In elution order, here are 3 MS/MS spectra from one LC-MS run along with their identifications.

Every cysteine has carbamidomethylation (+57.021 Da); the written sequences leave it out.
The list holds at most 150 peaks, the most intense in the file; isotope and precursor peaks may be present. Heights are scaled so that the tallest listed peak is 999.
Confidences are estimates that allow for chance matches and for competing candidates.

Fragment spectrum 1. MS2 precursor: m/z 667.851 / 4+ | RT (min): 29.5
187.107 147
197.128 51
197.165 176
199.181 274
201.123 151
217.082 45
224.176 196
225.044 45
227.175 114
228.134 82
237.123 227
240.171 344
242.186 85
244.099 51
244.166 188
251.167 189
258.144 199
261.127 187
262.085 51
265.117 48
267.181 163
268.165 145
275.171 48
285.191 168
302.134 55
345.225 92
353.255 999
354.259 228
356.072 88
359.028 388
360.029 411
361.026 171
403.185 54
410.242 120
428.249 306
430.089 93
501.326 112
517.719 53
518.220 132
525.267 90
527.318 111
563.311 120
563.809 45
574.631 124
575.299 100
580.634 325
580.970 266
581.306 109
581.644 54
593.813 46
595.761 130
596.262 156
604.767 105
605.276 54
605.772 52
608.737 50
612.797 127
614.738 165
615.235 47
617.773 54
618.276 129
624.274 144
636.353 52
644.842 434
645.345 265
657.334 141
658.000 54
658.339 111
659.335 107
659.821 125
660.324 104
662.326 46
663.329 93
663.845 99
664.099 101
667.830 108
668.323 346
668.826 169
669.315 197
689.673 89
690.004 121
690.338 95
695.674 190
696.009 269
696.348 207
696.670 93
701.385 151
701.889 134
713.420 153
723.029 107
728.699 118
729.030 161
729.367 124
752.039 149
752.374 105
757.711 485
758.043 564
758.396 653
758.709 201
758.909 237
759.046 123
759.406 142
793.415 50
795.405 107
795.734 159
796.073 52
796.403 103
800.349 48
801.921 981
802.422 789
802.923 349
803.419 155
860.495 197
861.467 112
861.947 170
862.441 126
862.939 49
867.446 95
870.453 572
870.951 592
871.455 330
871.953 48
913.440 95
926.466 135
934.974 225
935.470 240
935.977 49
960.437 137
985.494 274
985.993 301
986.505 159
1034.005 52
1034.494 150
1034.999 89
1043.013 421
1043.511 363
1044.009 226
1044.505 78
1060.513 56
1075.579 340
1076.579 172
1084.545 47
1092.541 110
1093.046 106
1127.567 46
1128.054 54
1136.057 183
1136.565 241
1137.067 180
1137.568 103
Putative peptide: (+43.01)-KLISVDTEHSNIYLQNGPDRIGR (0.98)
Backbone bonds with an ion: 14 of 22 | From protein: Ceruloplasmin (CP, P00450) | Protein positions: 43-65 | Neutral mass: 2667.375 Da
Peak labels: y14^2 at 801.921; y14^2 iso1 at 802.422; y13^2 at 758.396; y15^2 iso1 at 870.951; y15^2 at 870.453; y20^3 iso1 at 758.043; y20^3 at 757.711; y11^2 at 644.842; y18^2 at 1043.013; y18^2 iso1 at 1043.511; y14^2 iso2 at 802.923; y15^2 iso2 at 871.455; y15^3 at 580.634; y17^2 iso1 at 985.993; int. LI-CO at 199.181; y17^2 at 985.494; y18^3 iso1 at 696.009; y15^3 iso1 at 580.970; y11^2 iso1 at 645.345; y20^2 iso1 at 1136.565; y16^2 iso1 at 935.470; y18^2 iso2 at 1044.009; y16^2 at 934.974; y18^3 iso2 at 696.348; y18^3 at 695.674; y4^2 at 251.167; y20^2 at 1136.057; y20^2 iso2 at 1137.067; y15-NH3^2 at 861.947; b2 at 285.191; b2-H2O at 267.181; y19^3 iso1 at 729.030; y21^3 iso1 at 795.734; y14^2 iso3 at 803.419; int. IS at 201.123; y12^2 at 701.385; y18-NH3^2 at 1034.494; int. SV at 187.107; b2-NH3 at 268.165; y17^3 at 657.334; y16-NH3^2 at 926.466; y12^2 iso1 at 701.889; y15-NH3^2 iso1 at 862.441; y19^3 iso2 at 729.367; y10^2 at 563.311; y19^3 at 728.699; int. LI at 227.175; y4 at 501.326; y19^2 at 1092.541; y15^3 iso2 at 581.306; y21^3 at 795.405; y19^2 iso1 at 1093.046; y21^3 iso3 at 796.403; y20^2 iso3 at 1137.568; y8-NH3 at 867.446; y3 at 345.225; b9-NH3^2 at 525.267; y18-NH3^2 iso1 at 1034.999; int. NI at 228.134; y18^2 iso3 at 1044.505; int. SVD at 302.134; y15^3 iso3 at 581.644; int. SVDT at 403.185; y18-H2O^2 at 1034.005; y21^3 iso2 at 796.073; y14-NH3^2 at 793.415; y16^2 iso2 at 935.977; y15-NH3^2 iso2 at 862.939; y15^2 iso3 at 871.953; b19^2 at 1084.545; int. DT at 217.082; y10^2 iso1 at 563.809

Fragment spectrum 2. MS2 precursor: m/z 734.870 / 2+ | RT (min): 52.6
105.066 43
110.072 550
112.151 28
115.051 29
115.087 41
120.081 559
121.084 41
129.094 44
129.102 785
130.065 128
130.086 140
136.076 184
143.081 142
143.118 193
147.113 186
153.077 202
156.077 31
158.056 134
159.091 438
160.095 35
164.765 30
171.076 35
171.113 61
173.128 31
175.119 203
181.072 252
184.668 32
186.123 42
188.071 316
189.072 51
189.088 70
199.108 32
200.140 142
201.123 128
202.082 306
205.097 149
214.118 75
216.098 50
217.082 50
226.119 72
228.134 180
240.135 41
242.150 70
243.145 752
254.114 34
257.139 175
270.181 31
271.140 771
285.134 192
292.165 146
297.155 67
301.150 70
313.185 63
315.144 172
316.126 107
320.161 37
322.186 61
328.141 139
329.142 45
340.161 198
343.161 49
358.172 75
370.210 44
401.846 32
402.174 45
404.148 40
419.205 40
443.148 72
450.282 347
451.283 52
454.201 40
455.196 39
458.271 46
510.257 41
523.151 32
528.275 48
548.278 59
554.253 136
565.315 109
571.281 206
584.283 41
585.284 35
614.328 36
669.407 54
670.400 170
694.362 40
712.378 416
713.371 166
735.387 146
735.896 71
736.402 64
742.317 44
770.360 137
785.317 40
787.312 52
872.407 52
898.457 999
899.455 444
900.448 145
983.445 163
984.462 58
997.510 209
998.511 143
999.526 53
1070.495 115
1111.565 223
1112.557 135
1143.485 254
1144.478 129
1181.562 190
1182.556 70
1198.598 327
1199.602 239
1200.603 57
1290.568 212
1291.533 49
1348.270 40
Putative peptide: (+43.01)-GGISNVWFDRFK (0.99)
Backbone bonds with an ion: 8 of 11 | From protein: Lysophospholipase-like protein 1 (LYPLAL1, Q5VWZ2) | Protein positions: 71-82 | Neutral mass: 1467.725 Da
Peak labels: y6 at 898.457; y1-H2O at 129.102; b3 at 271.140; a3 at 243.145; imm. F at 120.081; y6 iso1 at 899.455; imm. W at 159.091; y5 at 712.378; y3 at 450.282; y9 at 1198.598; int. SN at 202.082; y9 iso1 at 1199.602; y8 at 1111.565; b6 at 571.281; b4-H2O at 340.161; int. GI-CO at 143.118; y9-NH3 at 1181.562; y1 at 147.113; y1-NH3 at 130.086; b6-NH3 at 554.253; b2 at 158.056; int. IS at 201.123; y4 at 565.315; b4 at 358.172; int. NV at 214.118; y9-NH3 iso1 at 1182.556; int. SNV at 301.150; int. GI at 171.113; y4-NH3 at 548.278; y9 iso2 at 1200.603; y3 iso1 at 451.283; int. NV-CO at 186.123; imm. F iso1 at 121.084; b5-H2O at 454.201; y5-H2O at 694.362; int. FDR at 419.205; imm. W iso1 at 160.095; int. IS-CO at 173.128

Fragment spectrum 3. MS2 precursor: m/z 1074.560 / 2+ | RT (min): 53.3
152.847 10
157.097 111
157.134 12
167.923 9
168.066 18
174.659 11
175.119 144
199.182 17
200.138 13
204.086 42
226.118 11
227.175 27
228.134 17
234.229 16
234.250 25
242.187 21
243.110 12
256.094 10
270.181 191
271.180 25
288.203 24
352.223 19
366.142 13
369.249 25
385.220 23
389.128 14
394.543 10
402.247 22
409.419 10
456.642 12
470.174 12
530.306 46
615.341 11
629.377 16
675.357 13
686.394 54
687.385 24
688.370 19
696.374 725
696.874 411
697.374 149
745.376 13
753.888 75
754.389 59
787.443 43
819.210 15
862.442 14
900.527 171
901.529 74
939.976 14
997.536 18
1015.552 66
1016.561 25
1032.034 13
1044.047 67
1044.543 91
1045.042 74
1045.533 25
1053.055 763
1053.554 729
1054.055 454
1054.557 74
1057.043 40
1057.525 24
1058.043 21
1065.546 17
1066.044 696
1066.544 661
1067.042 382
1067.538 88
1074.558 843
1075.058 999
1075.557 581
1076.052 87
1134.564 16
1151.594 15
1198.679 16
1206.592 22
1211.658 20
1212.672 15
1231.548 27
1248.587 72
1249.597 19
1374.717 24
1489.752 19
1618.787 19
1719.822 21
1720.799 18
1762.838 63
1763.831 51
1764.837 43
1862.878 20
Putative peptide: (+43.01)-LLVGSEDYGRDLTGVQNLR (0.99)
Backbone bonds with an ion: 14 of 18 | From protein: Spectrin alpha chain, non-erythrocytic 1 (SPTAN1, Q13813) | Protein positions: 1785-1803 | Neutral mass: 2147.105 Da
Peak labels: prec^2 iso1 at 1075.058; prec^2 at 1074.558; y12^2 at 696.374; prec-NH3^2 at 1066.044; prec-NH3^2 iso1 at 1066.544; prec^2 iso2 at 1075.557; y12^2 iso1 at 696.874; prec-NH3^2 iso2 at 1067.042; b2 at 270.181; y8 at 900.527; y12^2 iso2 at 697.374; y1 at 175.119; b1 at 157.097; prec-NH3^2 iso3 at 1067.538; prec^2 iso3 at 1076.052; y13^2 at 753.888; y8 iso1 at 901.529; b11 at 1248.587; y9 at 1015.552; y16-NH3 at 1762.838; y13^2 iso1 at 754.389; y6 at 686.394; y16-NH3 iso1 at 1763.831; y4 at 530.306; y7 at 787.443; y16-NH3 iso2 at 1764.837; b3 at 369.249; y9 iso1 at 1016.561; y2-NH3 at 271.180; y12-NH3 at 1374.717; y2 at 288.203; y3-NH3 at 385.220; y3 at 402.247; a2 at 242.187; y11-NH3 at 1211.658; y13-NH3 at 1489.752; b11 iso1 at 1249.597; y9-H2O at 997.536; prec-H2O^2 at 1065.546; int. VQ at 228.134; y5 at 629.377; int. GSED at 389.128; y17^2 at 939.976; y13-NH3^2 at 745.376; int. VQ-CO at 200.138; int. QN at 243.110

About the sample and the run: The sample material stems from Homo sapiens. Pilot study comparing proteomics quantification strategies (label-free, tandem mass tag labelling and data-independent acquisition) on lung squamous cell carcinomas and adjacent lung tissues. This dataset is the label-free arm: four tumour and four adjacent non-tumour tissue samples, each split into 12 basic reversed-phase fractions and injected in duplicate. Conditions of this sample: material: lung tissue; clinical group: adjacent non-tumor lung; method: label-free LC-MS/MS, Q Exactive, basic reversed-phase fractionation; fraction: bRPLC fraction 12. Proteolysis was carried out with trypsin. Fragmented using HCD.